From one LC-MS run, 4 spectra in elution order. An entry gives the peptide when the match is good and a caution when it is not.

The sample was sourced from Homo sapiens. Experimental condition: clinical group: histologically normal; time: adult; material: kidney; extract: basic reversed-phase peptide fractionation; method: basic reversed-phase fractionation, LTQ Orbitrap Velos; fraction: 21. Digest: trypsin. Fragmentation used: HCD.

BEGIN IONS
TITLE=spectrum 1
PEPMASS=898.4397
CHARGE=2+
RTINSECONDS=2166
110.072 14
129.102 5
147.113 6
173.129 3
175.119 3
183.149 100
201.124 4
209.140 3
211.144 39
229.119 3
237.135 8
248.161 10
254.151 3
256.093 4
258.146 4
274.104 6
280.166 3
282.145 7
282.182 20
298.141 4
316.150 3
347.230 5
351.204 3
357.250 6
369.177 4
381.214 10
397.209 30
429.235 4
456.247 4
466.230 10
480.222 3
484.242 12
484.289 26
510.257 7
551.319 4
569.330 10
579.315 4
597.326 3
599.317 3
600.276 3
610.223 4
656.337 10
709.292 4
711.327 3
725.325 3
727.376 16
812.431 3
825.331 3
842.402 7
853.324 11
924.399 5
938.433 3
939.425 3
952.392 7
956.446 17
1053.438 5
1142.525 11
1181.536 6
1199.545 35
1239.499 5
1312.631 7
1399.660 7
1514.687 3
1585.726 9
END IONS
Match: PIADSLGWNDAGDHVTK
Confidence: 99%
Also possible: none found
What each peak is:
110.072 → imm(H)
129.102 → y1-H2O
147.113 → y1
173.129 → internal SL-CO
183.149 → a2
201.124 → internal SL
209.140 → internal HV-CO
211.144 → b2
237.135 → internal HV
248.161 → y2
256.093 → internal ADS-H2O
258.146 → internal SLG
274.104 → internal ADS
282.182 → b3
298.141 → internal DSL-H2O
316.150 → internal DSL
347.230 → y3
397.209 → b4
456.247 → a5
466.230 → b5-H2O
484.242 → b5
484.289 → y4
569.330 → a6
579.315 → b6-H2O
597.326 → b6
599.317 → y5
600.276 → y11^2
656.337 → y6
725.325 → b14^2
727.376 → y7
842.402 → y8
938.433 → y9-H2O
939.425 → y9-NH3
956.446 → y9
1142.525 → y10
1181.536 → y11-H2O
1199.545 → y11
1312.631 → y12
1399.660 → y13
1514.687 → y14
1585.726 → y15

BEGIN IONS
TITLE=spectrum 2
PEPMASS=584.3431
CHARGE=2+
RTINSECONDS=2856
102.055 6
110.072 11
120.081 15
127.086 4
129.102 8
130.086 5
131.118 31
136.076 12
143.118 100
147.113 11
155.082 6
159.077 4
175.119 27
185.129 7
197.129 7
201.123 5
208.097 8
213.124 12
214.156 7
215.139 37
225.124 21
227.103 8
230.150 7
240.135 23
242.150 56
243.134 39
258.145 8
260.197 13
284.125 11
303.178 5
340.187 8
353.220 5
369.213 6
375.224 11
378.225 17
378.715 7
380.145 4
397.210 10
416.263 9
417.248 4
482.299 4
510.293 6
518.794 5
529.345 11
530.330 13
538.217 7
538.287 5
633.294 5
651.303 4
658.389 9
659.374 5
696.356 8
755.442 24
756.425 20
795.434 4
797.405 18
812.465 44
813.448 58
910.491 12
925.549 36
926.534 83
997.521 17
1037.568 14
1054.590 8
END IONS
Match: LQLGPEILQ[Deamidated]R
Confidence: 60%
Also possible: LQ[Deamidated]LGPEILQR (35%)
What each peak is (top candidate):
102.055 → imm(E)
175.119 → y1
214.156 → a2
225.124 → b2-NH3
242.150 → b2
284.125 → internal GPE
340.187 → internal PEI
378.715 → y6^2
397.210 → internal LGPE
417.248 → y3
518.794 → y9-H2O^2
530.330 → y4
659.374 → y5
756.425 → y6
795.434 → y7-H2O
813.448 → y7
926.534 → y8
1037.568 → y9-NH3
1054.590 → y9

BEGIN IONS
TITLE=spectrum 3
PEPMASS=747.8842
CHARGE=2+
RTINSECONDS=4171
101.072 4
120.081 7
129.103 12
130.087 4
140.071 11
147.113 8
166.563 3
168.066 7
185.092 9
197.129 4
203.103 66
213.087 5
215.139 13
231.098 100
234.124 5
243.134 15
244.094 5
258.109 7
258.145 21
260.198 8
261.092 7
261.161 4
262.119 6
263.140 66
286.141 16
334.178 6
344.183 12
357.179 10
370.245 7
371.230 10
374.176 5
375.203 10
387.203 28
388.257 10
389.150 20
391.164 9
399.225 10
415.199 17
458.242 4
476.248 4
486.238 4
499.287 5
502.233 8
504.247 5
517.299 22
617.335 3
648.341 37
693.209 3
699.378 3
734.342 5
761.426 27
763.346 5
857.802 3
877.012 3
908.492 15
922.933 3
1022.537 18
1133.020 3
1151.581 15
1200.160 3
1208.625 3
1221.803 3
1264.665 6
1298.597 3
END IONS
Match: TELENFIMQ[Deamidated]QIK
Confidence: 99%
Also possible: none found
What each peak is:
101.072 → imm(Q)
120.081 → imm(F)
129.103 → y1-H2O
130.087 → y1-NH3
147.113 → y1
203.103 → a2
213.087 → b2-H2O
215.139 → internal EL-CO
231.098 → b2
234.124 → internal NF-CO
243.134 → internal EL
244.094 → internal EN
258.109 → internal Q[Deamidated]Q
260.198 → y2
261.092 → internal MQ[Deamidated]
261.161 → internal FI
262.119 → internal NF
344.183 → b3
357.179 → internal LEN
370.245 → y3-H2O
371.230 → y3-NH3
374.176 → internal IMQ[Deamidated]
375.203 → internal NFI
388.257 → y3
389.150 → internal MQ[Deamidated]Q
391.164 → internal ENF
499.287 → y4-H2O
502.233 → internal IMQ[Deamidated]Q
504.247 → internal LENF
517.299 → y4
648.341 → y5
734.342 → b6
761.426 → y6
908.492 → y7
1022.537 → y8
1151.581 → y9
1264.665 → y10

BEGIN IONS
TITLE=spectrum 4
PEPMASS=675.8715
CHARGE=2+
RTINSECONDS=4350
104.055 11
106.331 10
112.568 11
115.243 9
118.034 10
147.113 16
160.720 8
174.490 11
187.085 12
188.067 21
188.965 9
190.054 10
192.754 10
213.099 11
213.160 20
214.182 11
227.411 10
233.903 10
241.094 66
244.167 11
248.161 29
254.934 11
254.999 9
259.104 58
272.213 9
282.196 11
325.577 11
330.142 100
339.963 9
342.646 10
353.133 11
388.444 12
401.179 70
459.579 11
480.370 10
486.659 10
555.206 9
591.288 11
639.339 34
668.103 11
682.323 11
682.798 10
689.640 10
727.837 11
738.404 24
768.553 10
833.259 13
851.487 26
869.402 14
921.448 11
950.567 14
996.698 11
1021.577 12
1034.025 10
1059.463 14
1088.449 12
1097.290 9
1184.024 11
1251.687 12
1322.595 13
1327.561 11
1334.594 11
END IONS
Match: [Carbamyl]-GSAAAVIVYDITK
Confidence: 99%
Also possible: none found
What each peak is:
147.113 → y1
188.067 → b2
213.160 → internal VI
241.094 → b3-H2O
248.161 → y2
259.104 → b3
330.142 → b4
401.179 → b5
639.339 → y5
738.404 → y6
851.487 → y7